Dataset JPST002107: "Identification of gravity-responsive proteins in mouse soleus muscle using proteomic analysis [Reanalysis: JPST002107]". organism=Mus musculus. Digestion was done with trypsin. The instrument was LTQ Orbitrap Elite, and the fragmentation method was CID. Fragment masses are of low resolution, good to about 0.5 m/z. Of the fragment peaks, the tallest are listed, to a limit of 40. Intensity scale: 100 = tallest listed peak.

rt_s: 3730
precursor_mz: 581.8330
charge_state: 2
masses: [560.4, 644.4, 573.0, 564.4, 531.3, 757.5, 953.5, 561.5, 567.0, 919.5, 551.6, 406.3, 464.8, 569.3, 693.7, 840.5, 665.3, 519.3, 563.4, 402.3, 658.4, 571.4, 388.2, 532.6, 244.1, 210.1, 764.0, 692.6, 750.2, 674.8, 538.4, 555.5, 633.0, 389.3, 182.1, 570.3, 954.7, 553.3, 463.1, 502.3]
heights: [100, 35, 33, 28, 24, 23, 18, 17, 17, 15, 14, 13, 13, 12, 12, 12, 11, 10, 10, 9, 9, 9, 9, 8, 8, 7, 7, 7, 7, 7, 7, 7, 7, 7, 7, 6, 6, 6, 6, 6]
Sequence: FSK[+43.0058]ILENLR (85%) / another sequence or form (15%)
Chemical formula: C52H87N15O15 | Mass error: +0.7 ppm | Matched intensity: 31% | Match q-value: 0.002 | Species: Mus musculus | Precursor neutral mass: 1161.651 Da | Order not fixed by the main ion series: F1-S2, N7-R9
Assignments: b3-H2O = 388.2, y3 = 402.3, b3 = 406.3, y7++ = 464.8, b4-NH3 = 502.3, b4 = 519.3, y4 = 531.3, prec-H2O++ = 573.0, y5 = 644.4, y6 = 757.5